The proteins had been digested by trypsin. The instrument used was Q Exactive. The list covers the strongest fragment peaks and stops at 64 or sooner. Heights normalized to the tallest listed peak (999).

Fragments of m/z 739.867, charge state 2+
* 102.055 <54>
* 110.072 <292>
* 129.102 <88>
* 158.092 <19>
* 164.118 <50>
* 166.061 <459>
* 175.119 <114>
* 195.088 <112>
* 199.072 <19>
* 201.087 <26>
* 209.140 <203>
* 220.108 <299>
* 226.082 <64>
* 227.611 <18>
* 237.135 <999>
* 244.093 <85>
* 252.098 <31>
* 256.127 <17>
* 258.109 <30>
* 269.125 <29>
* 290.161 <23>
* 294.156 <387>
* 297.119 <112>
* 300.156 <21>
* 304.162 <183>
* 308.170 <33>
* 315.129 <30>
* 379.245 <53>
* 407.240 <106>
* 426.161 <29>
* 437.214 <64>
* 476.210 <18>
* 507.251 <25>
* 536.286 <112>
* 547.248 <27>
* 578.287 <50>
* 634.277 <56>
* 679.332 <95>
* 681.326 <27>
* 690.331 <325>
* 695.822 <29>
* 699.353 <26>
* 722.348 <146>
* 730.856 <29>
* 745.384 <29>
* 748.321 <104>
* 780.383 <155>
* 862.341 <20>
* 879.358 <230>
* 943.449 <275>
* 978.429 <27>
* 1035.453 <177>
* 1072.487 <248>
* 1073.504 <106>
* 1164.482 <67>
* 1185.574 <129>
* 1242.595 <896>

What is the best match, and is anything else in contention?
VHGLEYTTAASSSR
Confidence: 99%

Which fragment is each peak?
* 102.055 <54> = immonium E
* 110.072 <292> = immonium H
* 129.102 <88> = ?
* 158.092 <19> = y1-NH3
* 164.118 <50> = ?
* 166.061 <459> = ?
* 175.119 <114> = y1
* 195.088 <112> = internal-HG
* 199.072 <19> = ?
* 201.087 <26> = ?
* 209.140 <203> = a2
* 220.108 <299> = ?
* 226.082 <64> = ?
* 227.611 <18> = ?
* 237.135 <999> = b2
* 244.093 <85> = ?
* 252.098 <31> = ?
* 256.127 <17> = ?
* 258.109 <30> = ?
* 269.125 <29> = ?
* 290.161 <23> = ?
* 294.156 <387> = b3
* 297.119 <112> = ?
* 300.156 <21> = internal-GLE
* 304.162 <183> = ?
* 308.170 <33> = internal-HGL
* 315.129 <30> = ?
* 379.245 <53> = a4
* 407.240 <106> = b4
* 426.161 <29> = ?
* 437.214 <64> = internal-HGLE
* 476.210 <18> = ?
* 507.251 <25> = y5
* 536.286 <112> = b5
* 547.248 <27> = ?
* 578.287 <50> = y6
* 634.277 <56> = ?
* 679.332 <95> = y7
* 681.326 <27> = ?
* 690.331 <325> = y13 2+
* 695.822 <29> = ?
* 699.353 <26> = ?
* 722.348 <146> = ?
* 730.856 <29> = precursor-H2O 2+
* 745.384 <29> = ?
* 748.321 <104> = ?
* 780.383 <155> = y8
* 862.341 <20> = ?
* 879.358 <230> = ?
* 943.449 <275> = y9
* 978.429 <27> = ?
* 1035.453 <177> = ?
* 1072.487 <248> = y10
* 1073.504 <106> = ?
* 1164.482 <67> = ?
* 1185.574 <129> = y11
* 1242.595 <896> = y12